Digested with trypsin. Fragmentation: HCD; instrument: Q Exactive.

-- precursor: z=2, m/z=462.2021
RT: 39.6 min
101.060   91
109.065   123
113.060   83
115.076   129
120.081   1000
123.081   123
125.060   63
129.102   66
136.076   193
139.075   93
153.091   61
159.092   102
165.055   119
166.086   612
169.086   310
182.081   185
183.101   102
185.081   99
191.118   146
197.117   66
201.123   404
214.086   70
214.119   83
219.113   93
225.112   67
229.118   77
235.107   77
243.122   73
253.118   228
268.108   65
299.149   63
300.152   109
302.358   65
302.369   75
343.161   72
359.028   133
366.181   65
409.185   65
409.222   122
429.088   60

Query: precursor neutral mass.
Neutral mass = 2 × (m/z − 1.00728) = 922.390 Da.

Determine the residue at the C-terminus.
Phenylalanine, written F.

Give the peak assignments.
166.086 -> y1 +F, 253.118 -> y2 +S, 219.113 -> b2 +FA, 366.181 -> b3 +F, 235.107 -> y2-H2O, 191.118 -> a2, 120.081 -> imm F

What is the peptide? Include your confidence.
FAFM(ox)GTSF (confidence 98%)

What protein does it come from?
Periplasmic chaperone PpiD (JBJ86_07665, A0AAN5PJ34), residues 160 to 167; the same sequence is also encoded elsewhere (other genes: 5).